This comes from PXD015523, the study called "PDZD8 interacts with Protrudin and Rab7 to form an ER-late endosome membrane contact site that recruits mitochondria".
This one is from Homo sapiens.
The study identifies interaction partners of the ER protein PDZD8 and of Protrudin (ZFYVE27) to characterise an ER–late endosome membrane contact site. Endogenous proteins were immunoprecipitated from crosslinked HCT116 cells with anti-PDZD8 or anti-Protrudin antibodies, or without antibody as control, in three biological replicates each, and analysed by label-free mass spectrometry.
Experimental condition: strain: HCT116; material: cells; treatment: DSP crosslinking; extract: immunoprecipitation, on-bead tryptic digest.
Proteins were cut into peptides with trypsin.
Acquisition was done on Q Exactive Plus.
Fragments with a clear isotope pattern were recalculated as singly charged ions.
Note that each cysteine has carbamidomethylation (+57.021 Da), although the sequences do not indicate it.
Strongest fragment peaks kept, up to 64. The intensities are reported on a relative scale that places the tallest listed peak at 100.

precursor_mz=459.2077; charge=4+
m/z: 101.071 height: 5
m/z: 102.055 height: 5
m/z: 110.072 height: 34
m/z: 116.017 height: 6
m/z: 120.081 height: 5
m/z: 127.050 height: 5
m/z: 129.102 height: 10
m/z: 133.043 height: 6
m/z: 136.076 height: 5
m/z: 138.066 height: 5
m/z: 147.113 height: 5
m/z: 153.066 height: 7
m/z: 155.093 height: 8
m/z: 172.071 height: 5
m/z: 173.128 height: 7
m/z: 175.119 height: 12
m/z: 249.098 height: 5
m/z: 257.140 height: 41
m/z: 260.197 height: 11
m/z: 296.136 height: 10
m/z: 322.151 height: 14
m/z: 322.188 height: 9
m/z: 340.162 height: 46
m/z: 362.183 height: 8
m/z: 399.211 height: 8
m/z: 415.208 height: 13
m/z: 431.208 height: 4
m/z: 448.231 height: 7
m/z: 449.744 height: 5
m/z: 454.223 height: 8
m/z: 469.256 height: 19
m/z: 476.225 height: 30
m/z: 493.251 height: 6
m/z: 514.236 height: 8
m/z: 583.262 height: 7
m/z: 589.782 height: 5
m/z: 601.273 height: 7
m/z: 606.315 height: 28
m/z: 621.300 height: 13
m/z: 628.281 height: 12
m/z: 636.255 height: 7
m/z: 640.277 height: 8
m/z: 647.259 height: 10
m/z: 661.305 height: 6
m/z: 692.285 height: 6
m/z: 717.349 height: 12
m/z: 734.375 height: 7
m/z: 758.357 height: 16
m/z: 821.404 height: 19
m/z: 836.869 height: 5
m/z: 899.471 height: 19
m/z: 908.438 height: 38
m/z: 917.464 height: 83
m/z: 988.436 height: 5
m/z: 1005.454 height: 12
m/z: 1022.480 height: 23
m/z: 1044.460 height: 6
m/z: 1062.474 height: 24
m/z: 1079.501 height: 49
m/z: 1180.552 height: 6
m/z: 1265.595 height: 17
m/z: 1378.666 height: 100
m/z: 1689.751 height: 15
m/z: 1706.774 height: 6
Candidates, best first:
#1 ELHNCTGNSSQHFFR | very high, 99%
PTMs: only the fixed ones
Formula: C77H112N26O25S
Bond coverage: 10 of 14
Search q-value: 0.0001
Taxon: Homo sapiens
Annotation:
m/z: 101.071 height: 5 annotation: immonium Q
m/z: 102.055 height: 5 annotation: a(1)
m/z: 110.072 height: 34 annotation: immonium H
m/z: 116.017 height: 6 annotation: none
m/z: 120.081 height: 5 annotation: immonium F
m/z: 127.050 height: 5 annotation: none
m/z: 129.102 height: 10 annotation: none
m/z: 133.043 height: 6 annotation: immonium C(cam)
m/z: 136.076 height: 5 annotation: none
m/z: 138.066 height: 5 annotation: none
m/z: 147.113 height: 5 annotation: none
m/z: 153.066 height: 7 annotation: none
m/z: 155.093 height: 8 annotation: none
m/z: 172.071 height: 5 annotation: none
m/z: 173.128 height: 7 annotation: none
m/z: 175.119 height: 12 annotation: y(1)
m/z: 249.098 height: 5 annotation: none
m/z: 257.140 height: 41 annotation: none
m/z: 260.197 height: 11 annotation: none
m/z: 296.136 height: 10 annotation: none
m/z: 322.151 height: 14 annotation: none
m/z: 322.188 height: 9 annotation: y(2)
m/z: 340.162 height: 46 annotation: none
m/z: 362.183 height: 8 annotation: b(3)-H2O
m/z: 399.211 height: 8 annotation: none
m/z: 415.208 height: 13 annotation: none
m/z: 431.208 height: 4 annotation: none
m/z: 448.231 height: 7 annotation: none
m/z: 449.744 height: 5 annotation: none
m/z: 454.223 height: 8 annotation: none
m/z: 469.256 height: 19 annotation: y(3)
m/z: 476.225 height: 30 annotation: b(4)-H2O
m/z: 493.251 height: 6 annotation: none
m/z: 514.236 height: 8 annotation: none
m/z: 583.262 height: 7 annotation: none
m/z: 589.782 height: 5 annotation: none
m/z: 601.273 height: 7 annotation: none
m/z: 606.315 height: 28 annotation: y(4)
m/z: 621.300 height: 13 annotation: none
m/z: 628.281 height: 12 annotation: none
m/z: 636.255 height: 7 annotation: b(5)-H2O
m/z: 640.277 height: 8 annotation: none
m/z: 647.259 height: 10 annotation: none
m/z: 661.305 height: 6 annotation: none
m/z: 692.285 height: 6 annotation: none
m/z: 717.349 height: 12 annotation: y(5)-NH3
m/z: 734.375 height: 7 annotation: y(5)
m/z: 758.357 height: 16 annotation: none
m/z: 821.404 height: 19 annotation: y(6)
m/z: 836.869 height: 5 annotation: none
m/z: 899.471 height: 19 annotation: none
m/z: 908.438 height: 38 annotation: y(7)
m/z: 917.464 height: 83 annotation: none
m/z: 988.436 height: 5 annotation: none
m/z: 1005.454 height: 12 annotation: y(8)-NH3
m/z: 1022.480 height: 23 annotation: y(8)
m/z: 1044.460 height: 6 annotation: none
m/z: 1062.474 height: 24 annotation: y(9)-NH3
m/z: 1079.501 height: 49 annotation: y(9)
m/z: 1180.552 height: 6 annotation: y(10)
m/z: 1265.595 height: 17 annotation: none
m/z: 1378.666 height: 100 annotation: none
m/z: 1689.751 height: 15 annotation: none
m/z: 1706.774 height: 6 annotation: none